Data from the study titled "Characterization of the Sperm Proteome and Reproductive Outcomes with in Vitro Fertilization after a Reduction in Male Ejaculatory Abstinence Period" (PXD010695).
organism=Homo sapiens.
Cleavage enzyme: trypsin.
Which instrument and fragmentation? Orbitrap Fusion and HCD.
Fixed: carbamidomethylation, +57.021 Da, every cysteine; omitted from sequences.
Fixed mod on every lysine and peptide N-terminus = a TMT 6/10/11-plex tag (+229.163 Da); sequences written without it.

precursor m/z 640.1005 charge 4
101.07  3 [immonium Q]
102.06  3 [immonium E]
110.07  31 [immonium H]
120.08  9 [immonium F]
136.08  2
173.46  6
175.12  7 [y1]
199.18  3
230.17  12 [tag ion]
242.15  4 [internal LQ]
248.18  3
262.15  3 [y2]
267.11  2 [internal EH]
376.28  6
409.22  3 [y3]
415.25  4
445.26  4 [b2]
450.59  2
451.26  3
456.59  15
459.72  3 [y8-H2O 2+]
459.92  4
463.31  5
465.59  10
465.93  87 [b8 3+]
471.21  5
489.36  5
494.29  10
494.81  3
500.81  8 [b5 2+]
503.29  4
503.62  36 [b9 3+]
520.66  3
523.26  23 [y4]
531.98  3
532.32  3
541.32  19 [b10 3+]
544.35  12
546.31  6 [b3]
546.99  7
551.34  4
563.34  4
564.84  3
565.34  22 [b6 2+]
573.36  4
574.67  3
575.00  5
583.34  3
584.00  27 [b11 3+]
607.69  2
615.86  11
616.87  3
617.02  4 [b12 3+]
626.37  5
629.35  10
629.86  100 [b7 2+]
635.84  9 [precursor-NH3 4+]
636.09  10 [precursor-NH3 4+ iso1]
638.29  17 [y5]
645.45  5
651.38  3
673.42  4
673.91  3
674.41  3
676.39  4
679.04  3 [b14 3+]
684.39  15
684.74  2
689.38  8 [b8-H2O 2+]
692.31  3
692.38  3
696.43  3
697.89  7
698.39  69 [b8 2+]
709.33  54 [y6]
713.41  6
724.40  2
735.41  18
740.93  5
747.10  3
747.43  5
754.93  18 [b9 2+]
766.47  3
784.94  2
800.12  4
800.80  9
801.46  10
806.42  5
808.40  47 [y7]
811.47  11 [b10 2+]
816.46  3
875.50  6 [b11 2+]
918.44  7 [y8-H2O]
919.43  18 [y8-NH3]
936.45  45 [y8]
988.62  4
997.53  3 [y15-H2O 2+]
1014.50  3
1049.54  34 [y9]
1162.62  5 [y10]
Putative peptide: TNTPKEEHLLQVADNFSR
Confidence: 99%
Not ruled out: nothing close
Formula: C106[13C]8H183N29[15N]2O35; Monoisotopic mass: 2556.3702 Da; Intensity explained: 72%; Bond coverage: 15 of 17; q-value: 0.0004; Protein: Dynein regulatory complex subunit 7 (DRC7, Q8IY82); Precursor neutral mass: 2556.373 Da; Order not fixed by the main ion series: T1-N2, P4-K5